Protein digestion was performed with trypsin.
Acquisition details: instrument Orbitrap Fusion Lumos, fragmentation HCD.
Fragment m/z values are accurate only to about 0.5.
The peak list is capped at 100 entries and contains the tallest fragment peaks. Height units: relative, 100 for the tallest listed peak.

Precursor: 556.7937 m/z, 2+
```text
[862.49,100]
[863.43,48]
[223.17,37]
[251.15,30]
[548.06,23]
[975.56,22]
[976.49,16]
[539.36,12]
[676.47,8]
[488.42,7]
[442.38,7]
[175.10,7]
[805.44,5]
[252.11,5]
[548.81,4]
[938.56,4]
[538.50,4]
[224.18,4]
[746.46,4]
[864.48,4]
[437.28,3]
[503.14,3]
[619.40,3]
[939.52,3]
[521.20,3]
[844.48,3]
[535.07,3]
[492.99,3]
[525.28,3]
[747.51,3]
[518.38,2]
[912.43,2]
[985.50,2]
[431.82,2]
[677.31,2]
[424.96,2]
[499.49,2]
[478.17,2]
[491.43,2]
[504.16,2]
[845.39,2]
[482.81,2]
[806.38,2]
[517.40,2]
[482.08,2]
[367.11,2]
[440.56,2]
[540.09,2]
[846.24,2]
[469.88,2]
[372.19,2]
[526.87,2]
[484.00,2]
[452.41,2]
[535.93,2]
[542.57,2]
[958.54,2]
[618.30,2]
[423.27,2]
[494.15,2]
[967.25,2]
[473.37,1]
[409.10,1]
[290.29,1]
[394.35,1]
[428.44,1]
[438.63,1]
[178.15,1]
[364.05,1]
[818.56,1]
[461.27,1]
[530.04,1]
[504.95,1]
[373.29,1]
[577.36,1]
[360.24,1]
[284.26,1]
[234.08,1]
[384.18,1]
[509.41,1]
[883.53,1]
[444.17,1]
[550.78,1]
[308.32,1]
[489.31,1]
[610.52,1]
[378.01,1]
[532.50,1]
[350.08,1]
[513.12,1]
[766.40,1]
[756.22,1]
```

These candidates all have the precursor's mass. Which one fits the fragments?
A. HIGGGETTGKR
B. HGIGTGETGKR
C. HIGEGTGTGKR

Selected: C, HIGEGTGTGKR. The b and y ions that match come to 13 for A, 10 for B and 17 for C.

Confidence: 0.99
Fragment assignments: 862.49 (y9) | 863.43 (y9 iso1) | 223.17 (a2) | 251.15 (b2) | 548.06 (p-H2O++) | 975.56 (y10) | 976.49 (y10 iso1) | 676.47 (y7) | 488.42 (y10++) | 175.10 (y1) | 805.44 (y8) | 938.56 (b10) | 437.28 (b4) | 619.40 (y6) | 939.52 (b10 iso1) | 844.48 (y9-H2O) | 518.38 (y5) | 431.82 (y9++) | 677.31 (y7 iso1) | 806.38 (y8 iso1)